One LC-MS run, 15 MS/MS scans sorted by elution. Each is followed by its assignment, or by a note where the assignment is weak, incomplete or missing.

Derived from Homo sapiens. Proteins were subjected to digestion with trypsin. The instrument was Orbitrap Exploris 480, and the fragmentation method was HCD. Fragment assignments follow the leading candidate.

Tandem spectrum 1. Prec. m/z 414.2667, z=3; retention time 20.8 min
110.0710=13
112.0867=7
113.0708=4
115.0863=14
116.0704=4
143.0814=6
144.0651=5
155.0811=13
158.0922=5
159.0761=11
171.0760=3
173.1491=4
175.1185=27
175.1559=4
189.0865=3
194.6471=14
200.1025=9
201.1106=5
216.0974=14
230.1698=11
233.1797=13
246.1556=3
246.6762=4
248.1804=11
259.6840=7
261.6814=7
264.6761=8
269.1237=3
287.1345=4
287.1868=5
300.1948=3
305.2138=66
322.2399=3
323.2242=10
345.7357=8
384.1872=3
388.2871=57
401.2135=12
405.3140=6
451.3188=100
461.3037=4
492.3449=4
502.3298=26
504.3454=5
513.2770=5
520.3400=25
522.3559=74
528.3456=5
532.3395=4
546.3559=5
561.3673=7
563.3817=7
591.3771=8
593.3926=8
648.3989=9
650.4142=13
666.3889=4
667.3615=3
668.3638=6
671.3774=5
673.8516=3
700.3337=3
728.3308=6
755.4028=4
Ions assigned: 451.3188 = y1 | 522.3559 = y2 | 261.6814 = y2 2+ | 593.3926 = y3 | 650.4142 = y4 | 520.3400 = b2 | 591.3771 = b3 | 648.3989 = b4 | 504.3454 = y2-H2O | 502.3298 = b2-H2O | 287.1868 = b3-H2O 2+ | 405.3140 = a1 | 492.3449 = a2 | 563.3817 = a3 | 200.1025 = internal-AGA | 216.0974 = internal-SAG | 287.1345 = internal-SAGA | 305.2138 = cleaved tag
Best candidate: K[+304.2071]SAGAAK[+304.2071]
P(correct): 65%
Other candidates: [+304.2071]-KSAGAAK[+304.2071] 5%

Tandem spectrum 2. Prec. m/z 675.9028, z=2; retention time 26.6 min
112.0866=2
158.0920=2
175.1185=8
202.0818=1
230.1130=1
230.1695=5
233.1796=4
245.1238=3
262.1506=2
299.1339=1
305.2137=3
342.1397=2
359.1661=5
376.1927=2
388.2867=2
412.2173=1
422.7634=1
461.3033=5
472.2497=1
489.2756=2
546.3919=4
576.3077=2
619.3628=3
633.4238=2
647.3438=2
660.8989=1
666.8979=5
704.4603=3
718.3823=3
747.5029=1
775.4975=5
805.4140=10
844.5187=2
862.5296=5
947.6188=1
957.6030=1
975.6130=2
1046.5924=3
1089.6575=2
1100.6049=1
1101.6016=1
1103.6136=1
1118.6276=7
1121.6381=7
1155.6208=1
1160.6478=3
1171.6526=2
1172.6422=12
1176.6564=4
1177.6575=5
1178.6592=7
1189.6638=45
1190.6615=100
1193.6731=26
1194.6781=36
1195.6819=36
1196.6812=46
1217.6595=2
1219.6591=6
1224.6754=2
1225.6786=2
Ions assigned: 175.1185 = y1 | 262.1506 = y2 | 376.1927 = y3 | 489.2756 = y4 | 576.3077 = y5 | 647.3438 = y6 | 718.3823 = y7 | 805.4140 = y8 | 619.3628 = y9 2+ | 546.3919 = b2 | 633.4238 = b3 | 704.4603 = b4 | 775.4975 = b5 | 862.5296 = b6 | 975.6130 = b7 | 1089.6575 = b8 | 158.0920 = y1-NH3 | 245.1238 = y2-NH3 | 359.1661 = y3-NH3 | 472.2497 = y4-NH3 | 844.5187 = b6-H2O | 422.7634 = b6-H2O 2+ | 957.6030 = b7-H2O | 747.5029 = a5 | 947.6188 = a7 | 666.8979 = p-H2O 2+ | 112.0866 = imm. R-NH3 | 305.2137 = cleaved tag
Best candidate: LK[+304.2071]SAASLNSR
P(correct): 99%
Formula: C51[13C]7H104N16[15N]2O18; Theoretical neutral mass: 1349.7952 Da; Mass error: -3.0 ppm; Protein match: Serine protease 1 (PRSS1, P00760); Taxon: Bos taurus

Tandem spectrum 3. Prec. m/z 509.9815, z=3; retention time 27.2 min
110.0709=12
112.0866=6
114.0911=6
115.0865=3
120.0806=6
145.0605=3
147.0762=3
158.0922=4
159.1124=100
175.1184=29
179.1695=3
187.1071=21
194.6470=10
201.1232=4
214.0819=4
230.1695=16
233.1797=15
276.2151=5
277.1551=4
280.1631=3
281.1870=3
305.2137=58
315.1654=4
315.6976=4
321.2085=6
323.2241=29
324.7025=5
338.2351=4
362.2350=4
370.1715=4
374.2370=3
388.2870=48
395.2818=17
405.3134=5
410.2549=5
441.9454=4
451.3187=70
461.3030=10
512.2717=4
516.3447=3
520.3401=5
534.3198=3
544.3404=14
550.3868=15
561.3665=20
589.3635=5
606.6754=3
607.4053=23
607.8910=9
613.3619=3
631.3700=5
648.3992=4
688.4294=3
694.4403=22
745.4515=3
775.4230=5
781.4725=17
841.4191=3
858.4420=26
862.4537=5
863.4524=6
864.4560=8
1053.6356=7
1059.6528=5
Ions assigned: 451.3187 = y1 | 550.3868 = y2 | 607.4053 = y3 | 694.4403 = y4 | 781.4725 = y5 | 187.1071 = b2 | 315.1654 = b3 | 374.2370 = b4 2+ | 159.1124 = a2 | 648.3992 = internal-QK[+304.2071]S | 305.2137 = cleaved tag
Best candidate: SVQK[+304.2071]SSGVK[+304.2071]
P(correct): 99%
Formula: C54[13C]14H120N14[15N]4O20; Theoretical neutral mass: 1526.9277 Da; Mass error: -3.3 ppm; Protein match: Caldesmon (CALD1, Q05682); Taxon: Homo sapiens

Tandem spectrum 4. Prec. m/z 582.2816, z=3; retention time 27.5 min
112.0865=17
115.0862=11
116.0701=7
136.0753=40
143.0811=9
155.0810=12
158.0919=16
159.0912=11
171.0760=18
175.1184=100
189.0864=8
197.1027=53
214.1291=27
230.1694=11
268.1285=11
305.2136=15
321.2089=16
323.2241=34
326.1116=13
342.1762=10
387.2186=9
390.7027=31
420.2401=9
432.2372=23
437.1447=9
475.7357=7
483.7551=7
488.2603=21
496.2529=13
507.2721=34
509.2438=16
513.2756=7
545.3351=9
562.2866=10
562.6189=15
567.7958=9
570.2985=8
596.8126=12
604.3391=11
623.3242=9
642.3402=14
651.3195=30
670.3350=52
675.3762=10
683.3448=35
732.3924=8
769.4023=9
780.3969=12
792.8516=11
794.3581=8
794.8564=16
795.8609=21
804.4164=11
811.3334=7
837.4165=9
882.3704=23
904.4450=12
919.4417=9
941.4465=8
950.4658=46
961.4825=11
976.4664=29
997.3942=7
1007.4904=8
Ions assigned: 175.1184 = y1 | 326.1116 = y2 | 811.3334 = y6 | 882.3704 = y7 | 997.3942 = y8 | 432.2372 = b4 2+ | 567.7958 = b7 2+ | 158.0919 = y1-NH3 | 437.1447 = y3-H2O | 545.3351 = b2-NH3 | 112.0865 = imm. R-NH3 | 159.0912 = imm. W | 305.2136 = cleaved tag
Best candidate: [+304.2071]-RTWDAAEREC[+47.9847]R
P(correct): 90%
Formula: C64[13C]7H114N22[15N]2O25S; Theoretical neutral mass: 1743.8283 Da; Mass error: -3.1 ppm; Protein match: Versican core protein (VCAN, P13611); Taxon: Homo sapiens

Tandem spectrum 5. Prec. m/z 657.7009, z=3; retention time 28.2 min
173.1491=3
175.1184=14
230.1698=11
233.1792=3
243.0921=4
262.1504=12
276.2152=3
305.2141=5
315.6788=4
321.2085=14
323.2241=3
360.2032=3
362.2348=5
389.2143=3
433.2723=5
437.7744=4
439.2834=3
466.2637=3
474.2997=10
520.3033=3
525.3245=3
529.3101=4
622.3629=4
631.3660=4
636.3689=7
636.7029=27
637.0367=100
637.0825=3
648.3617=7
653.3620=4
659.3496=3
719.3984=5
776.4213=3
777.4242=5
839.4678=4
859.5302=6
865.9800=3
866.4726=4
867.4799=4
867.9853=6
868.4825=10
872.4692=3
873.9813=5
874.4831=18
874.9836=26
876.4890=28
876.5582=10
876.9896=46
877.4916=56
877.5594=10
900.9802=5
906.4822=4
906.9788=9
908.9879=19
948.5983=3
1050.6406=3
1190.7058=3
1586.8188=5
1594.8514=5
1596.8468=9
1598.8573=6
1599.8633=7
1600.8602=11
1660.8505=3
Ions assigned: none
Best candidate: not identified

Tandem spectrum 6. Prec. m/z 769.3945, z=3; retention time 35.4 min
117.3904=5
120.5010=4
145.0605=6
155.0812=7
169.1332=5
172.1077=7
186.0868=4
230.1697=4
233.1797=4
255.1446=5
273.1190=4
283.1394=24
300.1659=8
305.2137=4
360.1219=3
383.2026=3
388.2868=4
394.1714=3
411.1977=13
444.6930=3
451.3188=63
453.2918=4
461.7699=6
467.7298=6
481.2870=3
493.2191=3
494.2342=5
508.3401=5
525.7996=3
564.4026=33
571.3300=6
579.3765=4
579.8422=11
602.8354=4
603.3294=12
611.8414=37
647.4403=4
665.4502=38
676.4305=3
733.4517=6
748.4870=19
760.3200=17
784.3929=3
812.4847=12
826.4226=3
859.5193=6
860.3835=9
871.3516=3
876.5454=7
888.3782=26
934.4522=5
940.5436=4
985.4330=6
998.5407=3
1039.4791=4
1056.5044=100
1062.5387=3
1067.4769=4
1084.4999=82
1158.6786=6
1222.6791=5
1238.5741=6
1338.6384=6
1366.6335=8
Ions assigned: 451.3188 = y1 | 564.4026 = y2 | 665.4502 = y3 | 812.4847 = y4 | 940.5436 = y5 | 1222.6791 = y8 | 611.8414 = y8 2+ | 145.0605 = b2 | 273.1190 = b3 | 760.3200 = b7 | 888.3782 = b8 | 444.6930 = b8 2+ | 985.4330 = b9 | 493.2191 = b9 2+ | 1084.4999 = b10 | 1238.5741 = b12 | 1366.6335 = b13 | 647.4403 = y3-H2O | 748.4870 = y4-CH4SO | 876.5454 = y5-CH4SO | 461.7699 = y5-H2O 2+ | 525.7996 = y6-H2O 2+ | 1158.6786 = y8-CH4SO | 579.8422 = y8-CH4SO 2+ | 602.8354 = y8-H2O 2+ | 603.3294 = y8-NH3 2+ | 871.3516 = b8-NH3 | 1067.4769 = b10-NH3 | 860.3835 = a8 | 1056.5044 = a10 | 1338.6384 = a13 | 155.0812 = internal-PG | 186.0868 = internal-GQ | 283.1394 = internal-PGQ | 411.1977 = internal-PGQQ | 481.2870 = internal-RQPV | 305.2137 = cleaved tag
Best candidate: SGQSEDRQPVPGQQM[+15.9949]TLK[+304.2071]
P(correct): 99%
Formula: C89[13C]7H161N27[15N]2O34S; Theoretical neutral mass: 2305.1657 Da; Mass error: -1.7 ppm; Protein match: Complement C3 (C3, P01024); Taxon: Homo sapiens

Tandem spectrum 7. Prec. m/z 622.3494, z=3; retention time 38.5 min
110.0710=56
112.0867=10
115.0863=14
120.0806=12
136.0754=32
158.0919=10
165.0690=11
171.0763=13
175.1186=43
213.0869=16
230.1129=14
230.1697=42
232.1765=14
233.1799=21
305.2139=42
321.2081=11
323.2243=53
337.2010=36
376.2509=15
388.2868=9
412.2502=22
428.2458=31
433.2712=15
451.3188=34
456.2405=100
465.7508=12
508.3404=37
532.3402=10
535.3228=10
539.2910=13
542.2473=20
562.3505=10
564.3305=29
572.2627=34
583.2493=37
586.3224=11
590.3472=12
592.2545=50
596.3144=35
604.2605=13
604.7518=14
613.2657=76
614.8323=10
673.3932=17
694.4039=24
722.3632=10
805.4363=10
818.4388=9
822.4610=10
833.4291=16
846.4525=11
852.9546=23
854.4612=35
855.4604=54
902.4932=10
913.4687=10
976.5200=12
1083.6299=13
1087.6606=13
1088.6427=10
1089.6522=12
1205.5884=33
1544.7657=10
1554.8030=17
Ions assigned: 451.3188 = y1 | 508.3404 = y2 | 694.4039 = y4 | 822.4610 = y5 | 673.3932 = b3 | 337.2010 = b3 2+ | 465.7508 = b5 2+ | 586.3224 = b7 2+ | 614.8323 = b8 2+ | 805.4363 = y5-NH3 | 913.4687 = b5-NH3 | 112.0867 = imm. R-NH3 | 305.2139 = cleaved tag
Best candidate: [+304.2071]-RPDQQ[+0.9840]LQGEGK[+304.2071]
P(correct): 45%
Other candidates: [+304.2071]-RPDQ[+0.9840]QLQGEGK[+304.2071] 40%
Protein match: SERPINE1 mRNA-binding protein 1 (SERBP1, Q8NC51); Taxon: Homo sapiens

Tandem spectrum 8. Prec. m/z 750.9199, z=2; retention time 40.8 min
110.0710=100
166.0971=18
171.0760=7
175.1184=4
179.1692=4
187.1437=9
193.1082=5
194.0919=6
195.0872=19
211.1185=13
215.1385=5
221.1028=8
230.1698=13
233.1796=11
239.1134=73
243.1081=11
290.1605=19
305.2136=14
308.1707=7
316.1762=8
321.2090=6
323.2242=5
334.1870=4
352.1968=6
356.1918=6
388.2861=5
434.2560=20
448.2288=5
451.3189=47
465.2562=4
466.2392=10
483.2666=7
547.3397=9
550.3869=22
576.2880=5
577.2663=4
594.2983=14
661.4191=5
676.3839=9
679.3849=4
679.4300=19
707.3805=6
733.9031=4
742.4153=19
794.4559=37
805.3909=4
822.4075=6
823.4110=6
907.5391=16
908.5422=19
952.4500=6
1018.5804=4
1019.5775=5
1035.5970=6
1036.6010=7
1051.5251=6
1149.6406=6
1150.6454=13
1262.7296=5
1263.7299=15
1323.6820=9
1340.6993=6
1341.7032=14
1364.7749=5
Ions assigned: 451.3189 = y1 | 550.3869 = y2 | 679.4300 = y3 | 794.4559 = y4 | 907.5391 = y5 | 1035.5970 = y6 | 1149.6406 = y7 | 1262.7296 = y8 | 239.1134 = b2 | 352.1968 = b3 | 466.2392 = b4 | 594.2983 = b5 | 707.3805 = b6 | 822.4075 = b7 | 661.4191 = y3-H2O | 1018.5804 = y6-NH3 | 221.1028 = b2-H2O | 334.1870 = b3-H2O | 448.2288 = b4-H2O | 576.2880 = b5-H2O | 577.2663 = b5-NH3 | 211.1185 = a2 | 679.3849 = a6 | 187.1437 = internal-TL-CO | 215.1385 = internal-TL | 243.1081 = internal-NQ | 356.1918 = internal-LNQ | 110.0710 = imm. H | 305.2136 = cleaved tag | 823.4110 = b7 isotope | 1019.5775 = y6-NH3 isotope | 1036.6010 = y6 isotope
Best candidate: HTLNQIDEVK[+304.2071]
P(correct): 99%
Formula: C59[13C]7H110N16[15N]2O21; Theoretical neutral mass: 1499.8268 Da; Mass error: -1.1 ppm; Protein match: Alpha-2-HS-glycoprotein (AHSG, P02765); Taxon: Homo sapiens

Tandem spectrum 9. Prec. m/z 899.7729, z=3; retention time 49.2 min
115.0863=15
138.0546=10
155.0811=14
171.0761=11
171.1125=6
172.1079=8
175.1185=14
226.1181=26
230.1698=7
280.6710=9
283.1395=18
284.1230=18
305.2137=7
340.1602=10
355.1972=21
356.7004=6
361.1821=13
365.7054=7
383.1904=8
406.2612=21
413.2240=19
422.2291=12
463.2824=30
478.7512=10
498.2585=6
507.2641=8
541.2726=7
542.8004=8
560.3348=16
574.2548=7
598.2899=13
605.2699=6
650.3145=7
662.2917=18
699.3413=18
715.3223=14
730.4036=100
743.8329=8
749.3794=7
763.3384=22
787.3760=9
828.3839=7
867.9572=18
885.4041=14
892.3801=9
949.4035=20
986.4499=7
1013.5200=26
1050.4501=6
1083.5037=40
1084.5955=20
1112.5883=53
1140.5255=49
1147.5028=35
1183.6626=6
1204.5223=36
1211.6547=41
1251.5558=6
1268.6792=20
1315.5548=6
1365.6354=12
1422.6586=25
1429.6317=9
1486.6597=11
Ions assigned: 175.1185 = y1 | 361.1821 = y3 | 605.2699 = y5 | 662.2917 = y6 | 763.3384 = y7 | 892.3801 = y8 | 949.4035 = y9 | 1050.4501 = y10 | 1147.5028 = y11 | 574.2548 = y11 2+ | 1204.5223 = y12 | 1429.6317 = y14 | 715.3223 = y14 2+ | 1486.6597 = y15 | 743.8329 = y15 2+ | 406.2612 = b1 | 463.2824 = b2 | 560.3348 = b3 | 730.4036 = b5 | 1013.5200 = b8 | 1112.5883 = b9 | 1211.6547 = b10 | 1268.6792 = b11 | 541.2726 = y5-CH4SO | 598.2899 = y6-CH4SO | 699.3413 = y7-CH4SO | 828.3839 = y8-CH4SO | 885.4041 = y9-CH4SO | 986.4499 = y10-CH4SO | 1083.5037 = y11-CH4SO | 1140.5255 = y12-CH4SO | 1315.5548 = y13-NH3 | 1365.6354 = y14-CH4SO | 1422.6586 = y15-CH4SO | 1084.5955 = a9 | 1183.6626 = a10 | 155.0811 = internal-GP | 171.0761 = internal-P[+15.9949]G | 226.1181 = internal-PQ | 283.1395 = internal-GPQ | 284.1230 = internal-P[+15.9949]GP[+15.9949] | 340.1602 = internal-GPQG | 383.1904 = internal-P[+15.9949]P[+15.9949]GV | 305.2137 = cleaved tag
Best candidate: [+304.2071]-TGPP[+15.9949]GP[+15.9949]P[+15.9949]GVVGPQGPTGETGPM[+15.9949]GER
P(correct): 50%
Other candidates: [+304.2071]-TGPP[+15.9949]GP[+15.9949]P[+15.9949]GVVGPQGPTGETGP[+15.9949]MGER 20%

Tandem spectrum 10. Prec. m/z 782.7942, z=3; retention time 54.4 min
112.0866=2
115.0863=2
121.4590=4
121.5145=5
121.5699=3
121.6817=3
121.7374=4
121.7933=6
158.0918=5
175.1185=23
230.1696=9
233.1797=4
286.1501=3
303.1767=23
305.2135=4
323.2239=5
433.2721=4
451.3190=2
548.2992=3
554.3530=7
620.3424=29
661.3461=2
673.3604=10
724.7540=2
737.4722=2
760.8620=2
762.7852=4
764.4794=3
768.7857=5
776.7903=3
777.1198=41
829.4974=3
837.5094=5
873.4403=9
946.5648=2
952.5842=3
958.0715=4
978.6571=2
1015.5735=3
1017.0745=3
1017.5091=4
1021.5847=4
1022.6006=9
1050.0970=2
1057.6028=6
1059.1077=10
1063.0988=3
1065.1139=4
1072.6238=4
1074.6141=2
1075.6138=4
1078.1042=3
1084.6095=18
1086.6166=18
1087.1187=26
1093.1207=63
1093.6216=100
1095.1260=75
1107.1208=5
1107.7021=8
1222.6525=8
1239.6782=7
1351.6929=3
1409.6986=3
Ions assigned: 175.1185 = y1 | 303.1767 = y3 | 673.3604 = y6 | 873.4403 = y8 | 1239.6782 = y11 | 620.3424 = y11 2+ | 433.2721 = b1 | 1107.7021 = b4 | 554.3530 = b4 2+ | 737.4722 = b7 2+ | 837.5094 = b9 2+ | 1022.6006 = b12 2+ | 158.0918 = y1-NH3 | 286.1501 = y3-NH3 | 1222.6525 = y11-NH3 | 764.4794 = b8-NH3 2+ | 776.7903 = p-H2O 3+ | 777.1198 = p-NH3 3+ | 112.0866 = imm. R-NH3 | 305.2135 = cleaved tag
Best candidate: [+304.2071]-QK[+304.2071]VE[+14.0157]PLRAELQEGAR
P(correct): 35%

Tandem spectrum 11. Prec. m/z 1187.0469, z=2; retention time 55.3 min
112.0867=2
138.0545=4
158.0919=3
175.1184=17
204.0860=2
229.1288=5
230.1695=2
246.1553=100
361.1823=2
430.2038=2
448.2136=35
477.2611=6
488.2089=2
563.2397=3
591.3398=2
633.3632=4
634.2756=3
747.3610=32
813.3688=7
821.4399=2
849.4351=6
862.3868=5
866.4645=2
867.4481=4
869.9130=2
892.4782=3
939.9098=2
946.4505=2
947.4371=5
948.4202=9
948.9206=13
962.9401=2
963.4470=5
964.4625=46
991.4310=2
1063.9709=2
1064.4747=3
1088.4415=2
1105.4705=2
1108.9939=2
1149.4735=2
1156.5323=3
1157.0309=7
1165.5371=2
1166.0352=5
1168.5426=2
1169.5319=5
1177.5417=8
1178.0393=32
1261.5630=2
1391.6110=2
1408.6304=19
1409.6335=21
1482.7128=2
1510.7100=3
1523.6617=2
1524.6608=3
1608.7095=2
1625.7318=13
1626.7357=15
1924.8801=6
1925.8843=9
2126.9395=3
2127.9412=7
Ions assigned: 175.1184 = y1 | 246.1553 = y2 | 361.1823 = y3 | 448.2136 = y4 | 563.2397 = y5 | 634.2756 = y6 | 747.3610 = y7 | 862.3868 = y8 | 991.4310 = y9 | 1105.4705 = y10 | 1261.5630 = y12 | 1408.6304 = y13 | 1523.6617 = y14 | 948.4202 = y17 2+ | 477.2611 = b2 | 633.3632 = b3 | 849.4351 = b5 | 964.4625 = b6 | 1168.5426 = b8 | 1510.7100 = b11 | 1625.7318 = b12 | 813.3688 = b12 2+ | 869.9130 = b13 2+ | 1924.8801 = b15 | 962.9401 = b15 2+ | 2126.9395 = b17 | 1063.9709 = b17 2+ | 158.0919 = y1-NH3 | 229.1288 = y2-NH3 | 430.2038 = y4-H2O | 1088.4415 = y10-NH3 | 1391.6110 = y13-NH3 | 939.9098 = y17-NH3 2+ | 946.4505 = b6-H2O | 947.4371 = b6-NH3 | 1608.7095 = b12-NH3 | 821.4399 = a5 | 1482.7128 = a11 | 1177.5417 = p-H2O 2+ | 1178.0393 = p-NH3 2+ | 488.2089 = internal-DRSE | 112.0867 = imm. R-NH3 | 948.9206 = y17 2+ isotope | 963.4470 = b15 2+ isotope | 1064.4747 = b17 2+ isotope | 1409.6335 = y13 isotope | 1524.6608 = y14 isotope | 1626.7357 = b12 isotope | 1925.8843 = b15 isotope | 2127.9412 = b17 isotope
Best candidate: [+304.2071]-GDRSEDFGVNEDLADSDAR picked at isotope +1
P(correct): 99%
Formula: C90[13C]7H151N27[15N]2O40; Theoretical neutral mass: 2371.0849 Da; Protein match: Annexin A1 (ANXA1, P04083); Taxon: Homo sapiens

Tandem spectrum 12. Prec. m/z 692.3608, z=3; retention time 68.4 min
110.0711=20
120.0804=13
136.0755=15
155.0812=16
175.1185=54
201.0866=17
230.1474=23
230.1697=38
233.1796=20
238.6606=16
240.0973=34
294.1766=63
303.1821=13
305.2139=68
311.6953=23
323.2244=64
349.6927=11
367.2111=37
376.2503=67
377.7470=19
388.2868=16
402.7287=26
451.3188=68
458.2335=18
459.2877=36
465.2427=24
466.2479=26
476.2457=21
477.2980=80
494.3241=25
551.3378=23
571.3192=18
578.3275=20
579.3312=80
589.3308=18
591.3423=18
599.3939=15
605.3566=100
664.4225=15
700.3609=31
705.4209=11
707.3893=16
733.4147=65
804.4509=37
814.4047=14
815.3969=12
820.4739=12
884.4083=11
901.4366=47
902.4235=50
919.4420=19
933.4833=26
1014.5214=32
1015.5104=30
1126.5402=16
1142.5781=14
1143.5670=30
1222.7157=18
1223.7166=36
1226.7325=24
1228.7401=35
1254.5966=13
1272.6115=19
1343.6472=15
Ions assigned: 175.1185 = y1 | 476.2457 = y4 | 589.3308 = y5 | 700.3609 = y6 | 814.4047 = y7 | 901.4366 = y8 | 1014.5214 = y9 | 1142.5781 = y10 | 376.2503 = b1 | 477.2980 = b2 | 605.3566 = b3 | 733.4147 = b4 | 804.4509 = b5 | 458.2335 = y4-H2O | 571.3192 = y5-H2O | 884.4083 = y8-NH3 | 1254.5966 = y11-NH3 | 459.2877 = b2-H2O | 705.4209 = a4 | 305.2139 = cleaved tag
Best candidate: [+304.2071]-ATQQAEQLSNE[-18.0106]LATER
P(correct): 35%
Other candidates: [+304.2071]-ATQQAEQLSNELAT[-18.0106]ER 30%; [+304.2071]-ATQQAEQLSNELATE[-18.0106]R 15%
Protein match: Myosin-11 (MYH11, P35749); Taxon: Homo sapiens

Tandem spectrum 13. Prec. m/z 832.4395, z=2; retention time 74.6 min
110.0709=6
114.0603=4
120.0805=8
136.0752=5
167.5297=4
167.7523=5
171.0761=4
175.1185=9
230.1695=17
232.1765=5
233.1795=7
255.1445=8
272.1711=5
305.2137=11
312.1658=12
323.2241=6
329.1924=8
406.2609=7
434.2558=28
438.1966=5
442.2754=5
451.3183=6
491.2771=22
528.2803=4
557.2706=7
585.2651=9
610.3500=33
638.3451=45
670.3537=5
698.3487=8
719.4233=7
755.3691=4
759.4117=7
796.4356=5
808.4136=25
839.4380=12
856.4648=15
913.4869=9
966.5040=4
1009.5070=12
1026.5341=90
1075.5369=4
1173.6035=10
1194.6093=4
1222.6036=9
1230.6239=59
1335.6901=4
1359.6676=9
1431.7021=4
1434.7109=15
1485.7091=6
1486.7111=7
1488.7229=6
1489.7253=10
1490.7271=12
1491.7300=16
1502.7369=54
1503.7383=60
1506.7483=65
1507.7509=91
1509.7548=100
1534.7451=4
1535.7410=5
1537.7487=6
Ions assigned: 175.1185 = y1 | 272.1711 = y2 | 329.1924 = y3 | 442.2754 = y4 | 759.4117 = y7 | 856.4648 = y8 | 913.4869 = y9 | 1026.5341 = y10 | 1173.6035 = y11 | 1230.6239 = y12 | 434.2558 = b1 | 491.2771 = b2 | 638.3451 = b3 | 808.4136 = b5 | 1075.5369 = b8 | 1222.6036 = b9 | 1335.6901 = b10 | 255.1445 = y2-NH3 | 312.1658 = y3-NH3 | 839.4380 = y8-NH3 | 1009.5070 = y10-NH3 | 406.2609 = a1 | 610.3500 = a3 | 1194.6093 = a9 | 171.0761 = internal-P[+15.9949]G | 438.1966 = internal-P[+15.9949]GPP[+15.9949]G | 528.2803 = internal-PP[+15.9949]GFI | 585.2651 = internal-P[+15.9949]GPP[+15.9949]GF | 120.0805 = imm. F | 305.2137 = cleaved tag
Best candidate: [+304.2071]-EGFP[+15.9949]GPP[+15.9949]GFIGPR
P(correct): 75%

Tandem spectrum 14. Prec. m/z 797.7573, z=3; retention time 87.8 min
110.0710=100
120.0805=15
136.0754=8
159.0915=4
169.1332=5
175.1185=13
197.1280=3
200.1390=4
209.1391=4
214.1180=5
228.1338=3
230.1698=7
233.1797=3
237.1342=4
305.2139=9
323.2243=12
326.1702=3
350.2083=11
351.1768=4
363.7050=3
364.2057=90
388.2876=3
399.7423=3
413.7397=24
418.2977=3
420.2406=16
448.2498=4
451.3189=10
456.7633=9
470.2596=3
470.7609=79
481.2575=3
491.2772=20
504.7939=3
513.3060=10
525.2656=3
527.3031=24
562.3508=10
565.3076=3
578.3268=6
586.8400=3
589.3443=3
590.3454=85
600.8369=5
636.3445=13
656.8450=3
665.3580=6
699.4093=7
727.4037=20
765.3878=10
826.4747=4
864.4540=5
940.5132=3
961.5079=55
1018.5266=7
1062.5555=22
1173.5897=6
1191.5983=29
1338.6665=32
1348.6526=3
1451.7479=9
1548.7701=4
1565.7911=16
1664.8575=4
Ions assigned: 175.1185 = y1 | 565.3076 = y4 | 636.3445 = y5 | 765.3878 = y6 | 864.4540 = y7 | 961.5079 = y8 | 481.2575 = y8 2+ | 1062.5555 = y9 | 1191.5983 = y10 | 1338.6665 = y11 | 1451.7479 = y12 | 1565.7911 = y13 | 1664.8575 = y14 | 420.2406 = b1 | 491.2772 = b2 | 590.3454 = b3 | 727.4037 = b4 | 364.2057 = b4 2+ | 826.4747 = b5 | 413.7397 = b5 2+ | 940.5132 = b6 | 470.7609 = b6 2+ | 527.3031 = b7 2+ | 600.8369 = b8 2+ | 665.3580 = b9 2+ | 1173.5897 = y10-H2O | 1548.7701 = y13-NH3 | 656.8450 = b9-NH3 2+ | 562.3508 = a3 | 699.4093 = a4 | 169.1332 = internal-PV-CO | 197.1280 = internal-PV | 200.1390 = internal-NL-CO | 209.1391 = internal-VH-CO | 214.1180 = internal-VN | 228.1338 = internal-NL | 237.1342 = internal-VH | 326.1702 = internal-PVE | 351.1768 = internal-HVN | 525.2656 = internal-PVEAQ | 110.0710 = imm. H | 120.0805 = imm. F | 136.0754 = imm. Y | 305.2139 = cleaved tag
Best candidate: [+304.2071]-N[+0.9840]AVHVNLFETPVEAQYVR
P(correct): 99%
Formula: C102[13C]7H168N26[15N]2O32; Theoretical neutral mass: 2390.2555 Da; Mass error: -2.3 ppm; Protein match: Lactadherin (MFGE8, Q08431); Taxon: Homo sapiens

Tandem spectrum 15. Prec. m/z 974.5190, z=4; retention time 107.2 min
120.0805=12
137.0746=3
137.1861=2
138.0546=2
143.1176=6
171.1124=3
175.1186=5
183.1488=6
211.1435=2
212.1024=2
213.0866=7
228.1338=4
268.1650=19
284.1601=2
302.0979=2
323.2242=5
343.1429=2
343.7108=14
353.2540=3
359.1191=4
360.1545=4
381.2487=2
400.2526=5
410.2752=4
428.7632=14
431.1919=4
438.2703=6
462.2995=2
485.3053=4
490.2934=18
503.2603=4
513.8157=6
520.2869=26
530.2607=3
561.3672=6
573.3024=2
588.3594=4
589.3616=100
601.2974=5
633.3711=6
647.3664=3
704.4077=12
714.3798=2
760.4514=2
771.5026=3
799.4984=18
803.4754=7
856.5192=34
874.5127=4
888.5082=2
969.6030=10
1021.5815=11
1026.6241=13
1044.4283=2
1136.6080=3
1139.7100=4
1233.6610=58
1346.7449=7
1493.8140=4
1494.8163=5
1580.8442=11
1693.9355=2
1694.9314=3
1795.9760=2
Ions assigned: 175.1186 = y1 | 520.2869 = y4 | 633.3711 = y5 | 704.4077 = y6 | 803.4754 = y7 | 874.5127 = y8 | 1021.5815 = y9 | 1136.6080 = y10 | 1233.6610 = y11 | 1346.7449 = y12 | 1493.8140 = y13 | 1580.8442 = y14 | 1693.9355 = y15 | 490.2934 = b3 | 589.3616 = b4 | 799.4984 = b6 | 856.5192 = b7 | 969.6030 = b8 | 1026.6241 = b9 | 1139.7100 = b10 | 503.2603 = y4-NH3 | 1694.9314 = b16-NH3 | 462.2995 = a3 | 561.3672 = a4 | 771.5026 = a6 | 143.1176 = internal-AV-CO | 171.1124 = internal-AV | 183.1488 = internal-PI-CO | 211.1435 = internal-PI | 213.0866 = internal-PD | 228.1338 = internal-GAV | 268.1650 = internal-AVP | 302.0979 = internal-N[+0.9840]AD | 359.1191 = internal-GN[+0.9840]AD | 360.1545 = internal-PDF | 381.2487 = internal-AVPI | 431.1919 = internal-PDFA | 438.2703 = internal-PIGIG | 530.2607 = internal-PDFAV | 601.2974 = internal-PDFAVA | 120.0805 = imm. F | 1494.8163 = y13 isotope
Best candidate: [+304.2071]-GGAVPIGIGIGN[+0.9840]ADITEMQTISFIPDFAVAIPTFR picked at isotope +1
P(correct): 70%
Other candidates: [+304.2071]-GGAVPIGIGIGNADITEMQ[+0.9840]TISFIPDFAVAIPTFR picked at isotope +1 15%
Protein match: Collagen alpha-3(VI) chain (COL6A3, P12111); Taxon: Homo sapiens